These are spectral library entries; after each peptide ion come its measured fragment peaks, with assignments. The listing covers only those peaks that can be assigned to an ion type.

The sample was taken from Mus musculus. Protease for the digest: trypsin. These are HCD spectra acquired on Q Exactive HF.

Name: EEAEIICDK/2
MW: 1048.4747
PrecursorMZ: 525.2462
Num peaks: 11
102.055 57 a1
129.103 100 y1-H2O
130.087 60 y1-NH3
147.113 86 y1
241.082 18 b2-H2O
312.121 17 b3-H2O
365.148 50 y3
478.231 41 y4
591.318 42 y5
720.367 22 y6
791.398 29 y7
Probability: 0.99

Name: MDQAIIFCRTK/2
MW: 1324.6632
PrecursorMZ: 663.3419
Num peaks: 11
101.071 42 immonium Q
120.081 44 immonium F
129.102 90 y1-H2O
130.086 64 y1-NH3
147.113 100 y1
375.133 28 b3
446.170 40 b4
654.340 59 y5
767.424 71 y6
880.512 53 y7
951.554 32 y8
Probability: 0.99